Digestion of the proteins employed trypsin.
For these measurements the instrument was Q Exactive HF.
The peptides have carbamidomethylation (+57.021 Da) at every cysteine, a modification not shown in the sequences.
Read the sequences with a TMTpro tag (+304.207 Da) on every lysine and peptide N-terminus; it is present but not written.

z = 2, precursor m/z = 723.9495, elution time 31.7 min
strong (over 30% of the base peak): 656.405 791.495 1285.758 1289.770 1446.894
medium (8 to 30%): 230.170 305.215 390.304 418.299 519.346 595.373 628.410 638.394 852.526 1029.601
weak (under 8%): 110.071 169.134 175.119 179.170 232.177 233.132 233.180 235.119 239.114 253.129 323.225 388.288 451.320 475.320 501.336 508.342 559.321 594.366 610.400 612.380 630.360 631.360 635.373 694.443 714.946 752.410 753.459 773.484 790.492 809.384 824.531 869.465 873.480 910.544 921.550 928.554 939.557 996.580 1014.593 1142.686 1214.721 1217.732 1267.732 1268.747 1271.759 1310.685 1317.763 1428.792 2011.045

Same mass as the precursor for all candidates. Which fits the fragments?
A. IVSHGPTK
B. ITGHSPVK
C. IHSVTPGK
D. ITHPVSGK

(D)

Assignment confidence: 99%
Annotated peaks:
precursor: 1446.89
y5: 791.50
b3: 656.41
b1: 418.30
y3: 595.37
b2: 519.35
a3: 628.41
y7: 1029.60
a1: 390.30
tag ion: 305.22
b3-H2O: 638.39
b5: 852.53
y6: 928.55
y2: 508.34
y4: 694.44
y1: 451.32
immonium H: 110.07
y6-H2O: 910.54
a5: 824.53
b2-H2O: 501.34
internal TH: 239.11
precursor-H2O++: 714.95
b6: 939.56
y5-H2O: 773.48
b6-H2O: 921.55
b7: 996.58
b4: 753.46
internal HP: 235.12